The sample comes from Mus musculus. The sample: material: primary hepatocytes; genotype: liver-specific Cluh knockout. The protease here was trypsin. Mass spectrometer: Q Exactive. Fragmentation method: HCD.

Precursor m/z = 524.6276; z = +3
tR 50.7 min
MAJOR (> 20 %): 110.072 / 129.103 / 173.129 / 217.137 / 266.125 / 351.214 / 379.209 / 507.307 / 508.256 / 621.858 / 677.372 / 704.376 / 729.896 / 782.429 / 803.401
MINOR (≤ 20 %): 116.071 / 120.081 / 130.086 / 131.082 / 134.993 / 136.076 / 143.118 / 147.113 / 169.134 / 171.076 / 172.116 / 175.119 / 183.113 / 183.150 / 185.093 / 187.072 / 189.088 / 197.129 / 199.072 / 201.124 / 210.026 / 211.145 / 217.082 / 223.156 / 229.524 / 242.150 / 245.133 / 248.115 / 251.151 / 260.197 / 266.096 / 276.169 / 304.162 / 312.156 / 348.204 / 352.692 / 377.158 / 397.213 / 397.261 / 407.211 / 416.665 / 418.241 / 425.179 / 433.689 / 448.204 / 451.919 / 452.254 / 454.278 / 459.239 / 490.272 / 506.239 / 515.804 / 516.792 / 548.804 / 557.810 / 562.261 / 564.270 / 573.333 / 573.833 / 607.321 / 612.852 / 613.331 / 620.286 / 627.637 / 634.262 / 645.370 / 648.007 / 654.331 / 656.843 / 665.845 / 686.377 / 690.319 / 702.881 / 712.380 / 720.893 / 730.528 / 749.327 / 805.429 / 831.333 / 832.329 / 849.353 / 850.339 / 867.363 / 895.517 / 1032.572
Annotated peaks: 110.07 H immonium; 129.10 y1-H2O; 130.09 y1-NH3; 147.11 y1; 173.13 a2; 183.11 b2-H2O; 183.15 PL-CO internal; 189.09 SE-CO internal; 199.07 SE-H2O internal; 201.12 b2; 211.15 PL internal; 217.08 SE internal; 223.16 LH-CO internal; 251.15 LH internal; 266.13 HQ internal; 312.16 b3-H2O; 348.20 PLH internal; 379.21 IHQ internal; 418.24 y3; 516.79 y8^2+; 573.33 y9^2+; 573.83 y9^2+ iso1; 612.85 y10-H2O^2+; 621.86 y10^2+; 645.37 y5; 686.38 y11^2+; 704.38 b12-H2O^2+; 720.89 y12-H2O^2+; 729.90 y12^2+; 782.43 y6; 895.52 y7; 1032.57 y8
Match: ISEPLHIHQVRDK - 99%
Mods: none; Chemical formula: C69H114N22O20; Monoisotopic mass: 1570.8580 Da; Precursor mass error: +1.9 ppm; Explained intensity: 57%; Bond coverage: 10 of 12; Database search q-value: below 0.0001; From protein: Acyl-coenzyme A thioesterase 9, mitochondrial (Acot9, Q9R0X4); Protein positions: 30-42; Organism: Mus musculus; Stretches of unproven order: Q9-V10, R11-D12